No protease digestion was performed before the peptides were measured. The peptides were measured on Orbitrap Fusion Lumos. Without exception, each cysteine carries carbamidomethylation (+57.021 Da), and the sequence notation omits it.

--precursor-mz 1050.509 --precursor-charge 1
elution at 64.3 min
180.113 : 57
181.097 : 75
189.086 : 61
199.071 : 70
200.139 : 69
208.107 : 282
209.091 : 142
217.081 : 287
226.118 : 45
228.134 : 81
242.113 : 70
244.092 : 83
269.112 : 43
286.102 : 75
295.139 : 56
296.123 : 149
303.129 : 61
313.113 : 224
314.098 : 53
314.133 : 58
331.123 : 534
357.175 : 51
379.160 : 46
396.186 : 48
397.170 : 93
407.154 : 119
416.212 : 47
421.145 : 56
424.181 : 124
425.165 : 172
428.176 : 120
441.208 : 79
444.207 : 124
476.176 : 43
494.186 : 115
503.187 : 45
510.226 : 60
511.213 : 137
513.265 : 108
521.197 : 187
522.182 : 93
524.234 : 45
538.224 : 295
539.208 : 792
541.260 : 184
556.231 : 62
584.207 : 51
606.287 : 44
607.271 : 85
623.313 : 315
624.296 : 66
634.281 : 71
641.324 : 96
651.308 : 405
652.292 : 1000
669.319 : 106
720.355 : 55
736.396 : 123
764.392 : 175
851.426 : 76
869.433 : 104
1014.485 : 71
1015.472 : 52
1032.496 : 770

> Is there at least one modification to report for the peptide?
Nope.

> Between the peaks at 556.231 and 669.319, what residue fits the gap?
The spacing of 113.088 matches leucine or isoleucine (L/I), whose residue mass is 113.084.

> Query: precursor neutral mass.
1049.502 Da, i.e. (m/z − 1.00728) × 1.

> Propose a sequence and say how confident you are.
QPSENLISY, probability 0.99

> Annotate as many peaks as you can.
int. SE-CO at 189.086 | int. SE-H2O at 199.071 | int. NL-CO at 200.139 | int. SE at 217.081 | b2+ at 226.118 | int. NL at 228.134 | int. EN at 244.092 | y2+ at 269.112 | int. PSE-H2O at 296.123 | int. SEN-H2O at 313.113 | int. PSE at 314.133 | int. SEN at 331.123 | int. ENL at 357.175 | b4-H2O+ at 424.181 | b4-NH3+ at 425.165 | int. PSEN at 428.176 | int. SENL at 444.207 | b5-H2O+ at 538.224 | b5-NH3+ at 539.208 | int. PSENL at 541.260 | b5+ at 556.231 | a6+ at 641.324 | b6-H2O+ at 651.308 | b6-NH3+ at 652.292 | b6+ at 669.319 | y6-H2O+ at 720.355 | b7-H2O+ at 764.392 | b8-H2O+ at 851.426 | b8+ at 869.433 | prec-H2O+ at 1032.496

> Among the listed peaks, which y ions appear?
y2.

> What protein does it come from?
Retinoblastoma-associated protein (RB1, P06400, Homo sapiens), residues 395 to 403.